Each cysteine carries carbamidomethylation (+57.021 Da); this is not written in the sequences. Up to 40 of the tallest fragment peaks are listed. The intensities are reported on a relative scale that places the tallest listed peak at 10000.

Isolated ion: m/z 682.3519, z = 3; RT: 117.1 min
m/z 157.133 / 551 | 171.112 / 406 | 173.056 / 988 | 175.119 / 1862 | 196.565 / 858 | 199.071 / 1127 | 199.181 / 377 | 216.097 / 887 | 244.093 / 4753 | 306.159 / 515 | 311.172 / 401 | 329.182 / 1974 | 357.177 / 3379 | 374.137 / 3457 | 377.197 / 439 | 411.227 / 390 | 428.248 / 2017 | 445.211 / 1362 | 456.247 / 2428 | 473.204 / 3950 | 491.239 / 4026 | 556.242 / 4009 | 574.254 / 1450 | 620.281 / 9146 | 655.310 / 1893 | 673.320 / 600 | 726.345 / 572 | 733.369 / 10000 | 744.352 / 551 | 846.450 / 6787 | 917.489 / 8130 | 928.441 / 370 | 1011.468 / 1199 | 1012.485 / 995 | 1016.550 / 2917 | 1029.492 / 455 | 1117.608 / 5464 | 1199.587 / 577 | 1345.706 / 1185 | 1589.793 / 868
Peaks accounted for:
- int VA, 171.112
- b2, 173.056
- y1, 175.119
- a3, 216.097
- b3, 244.093
- y2, 306.159
- a4, 329.182
- b4, 357.177
- int PM[+15.9949]E, 374.137
- y3, 377.197
- a5, 428.248
- b5, 456.247
- int VPM[+15.9949]E, 473.204
- y4, 491.239
- int PM[+15.9949]EVT, 574.254
- y5, 620.281
- int PM[+15.9949]EVTV, 673.320
- y6, 733.369
- y7, 846.450
- y8, 917.489
- b9, 928.441
- y9, 1016.550
- b10, 1029.492
- y10, 1117.608
- b12, 1199.587
- y12, 1345.706
- y14, 1589.793
Best candidate: N[+0.9840]GAIVPM[+15.9949]EVTVALLENAMR (95%)
Calculated mass: 2044.0333 Da
Taxon: Sordaria macrospora

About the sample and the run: Sampled organism(s): Sordaria macrospora. Experimental condition: strain: R19027 (wild type); genotype: wild type; genome: PRJNA391581; material: mycelium; time: 7 days; medium: BMM liquid medium; method: trypsin digestion, pH 8. The digesting enzyme was trypsin.